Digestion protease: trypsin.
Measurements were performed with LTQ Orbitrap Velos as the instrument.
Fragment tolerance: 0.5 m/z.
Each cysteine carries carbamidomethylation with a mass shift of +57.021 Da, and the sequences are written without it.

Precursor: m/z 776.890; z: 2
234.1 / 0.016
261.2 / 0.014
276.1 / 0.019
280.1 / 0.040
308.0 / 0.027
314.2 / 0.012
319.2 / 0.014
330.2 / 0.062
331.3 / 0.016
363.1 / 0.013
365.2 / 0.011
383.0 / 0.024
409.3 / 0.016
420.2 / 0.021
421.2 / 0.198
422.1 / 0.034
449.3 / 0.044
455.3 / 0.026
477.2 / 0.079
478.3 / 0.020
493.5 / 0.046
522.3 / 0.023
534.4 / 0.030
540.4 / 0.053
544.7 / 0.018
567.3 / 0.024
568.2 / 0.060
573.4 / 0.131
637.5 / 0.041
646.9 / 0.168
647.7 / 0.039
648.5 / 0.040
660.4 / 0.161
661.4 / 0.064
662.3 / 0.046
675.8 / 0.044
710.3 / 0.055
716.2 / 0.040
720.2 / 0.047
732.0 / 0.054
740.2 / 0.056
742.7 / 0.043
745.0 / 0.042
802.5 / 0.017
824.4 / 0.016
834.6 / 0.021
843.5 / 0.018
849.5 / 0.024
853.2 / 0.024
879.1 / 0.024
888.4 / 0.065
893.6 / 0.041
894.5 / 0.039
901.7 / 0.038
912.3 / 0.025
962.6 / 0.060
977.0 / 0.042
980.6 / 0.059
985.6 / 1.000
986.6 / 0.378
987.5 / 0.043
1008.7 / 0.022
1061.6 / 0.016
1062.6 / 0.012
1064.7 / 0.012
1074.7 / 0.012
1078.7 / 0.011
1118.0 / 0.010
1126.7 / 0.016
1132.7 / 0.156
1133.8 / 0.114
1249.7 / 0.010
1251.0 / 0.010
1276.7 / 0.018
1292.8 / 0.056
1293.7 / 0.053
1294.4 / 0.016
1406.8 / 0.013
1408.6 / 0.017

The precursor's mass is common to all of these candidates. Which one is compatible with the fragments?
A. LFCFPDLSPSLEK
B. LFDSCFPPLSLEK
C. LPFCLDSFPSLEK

Answer: A
How many b and y ions match? 16 for A, 6 for B and 5 for C.

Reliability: 0.99
Assigned peaks: 421.2 b3, 422.1 b3 isotope, 493.5 y9^2+, 540.4 a4, 568.2 b4, 573.4 y5, 646.9 y11^2+, 660.4 y6, 661.4 y6 isotope, 888.4 y8, 893.6 b7, 962.6 b8-H2O, 980.6 b8, 985.6 y9, 986.6 y9 isotope, 1132.7 y10, 1133.8 y10 isotope, 1292.8 y11, 1293.7 y11 isotope